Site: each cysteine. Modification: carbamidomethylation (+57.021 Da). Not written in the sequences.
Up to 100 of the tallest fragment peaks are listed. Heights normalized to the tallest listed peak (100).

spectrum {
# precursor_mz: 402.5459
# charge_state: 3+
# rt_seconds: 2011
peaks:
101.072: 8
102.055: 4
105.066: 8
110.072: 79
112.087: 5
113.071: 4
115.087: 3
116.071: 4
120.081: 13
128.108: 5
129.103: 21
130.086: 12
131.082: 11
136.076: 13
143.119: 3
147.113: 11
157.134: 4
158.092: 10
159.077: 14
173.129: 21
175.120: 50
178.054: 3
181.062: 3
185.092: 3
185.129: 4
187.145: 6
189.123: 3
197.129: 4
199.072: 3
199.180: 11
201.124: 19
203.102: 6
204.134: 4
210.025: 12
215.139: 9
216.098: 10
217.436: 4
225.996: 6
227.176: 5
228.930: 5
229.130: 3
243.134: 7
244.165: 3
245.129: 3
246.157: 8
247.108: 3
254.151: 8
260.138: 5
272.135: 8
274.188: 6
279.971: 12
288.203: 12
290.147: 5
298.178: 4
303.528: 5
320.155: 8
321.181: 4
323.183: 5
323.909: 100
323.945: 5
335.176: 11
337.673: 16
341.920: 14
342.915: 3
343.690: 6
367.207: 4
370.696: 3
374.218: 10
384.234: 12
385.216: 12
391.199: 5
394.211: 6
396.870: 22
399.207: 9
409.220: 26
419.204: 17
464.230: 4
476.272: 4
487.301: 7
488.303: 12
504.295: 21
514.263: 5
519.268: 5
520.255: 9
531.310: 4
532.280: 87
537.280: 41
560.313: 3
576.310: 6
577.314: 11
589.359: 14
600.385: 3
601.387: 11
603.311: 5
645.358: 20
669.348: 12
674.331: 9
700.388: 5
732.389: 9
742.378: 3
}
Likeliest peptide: RDFIHQYAR, probability 99%
Mods: none | Elemental formula: C54H80N18O14 | Theoretical neutral mass: 1204.6101 Da | Error: +4.7 ppm | Share of listed intensity explained: 44% | Bonds covered: 7 of 8 | Protein: DNA gyrase subunit B (gyrB, A0ABT6TT34) | Protein positions: 621-629 | Observed mass: 1204.616 Da | Order not fixed by the main ion series: R1-D2
Fragment ions: imm Q (101.072), imm H (110.072), imm R-NH3 (112.087), imm F (120.081), imm Y (136.076), y1-NH3 (158.092), y1 (175.120), y2-NH3 (229.130), y2 (246.157), b2 (272.135), b5^2 (335.176), y5^2 (337.673), y6^2 (394.211), parent-NH3^3 (396.870), b6^2 (399.207), y3 (409.220), b3 (419.204), a4 (504.295), y4-H2O (519.268), y4-NH3 (520.255), b4 (532.280), y4 (537.280), parent^2 (603.311), b5 (669.348), y5 (674.331)

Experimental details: Species: Cohnella sp. Conditions of this sample: strain: 56 VKM B-36720; genome: JAZDQE000000000; material: culture supernatant (secretome); extract: in-gel tryptic digest. The proteins had been digested by trypsin. Fragment spectra were generated by HCD and measured on Q Exactive HF.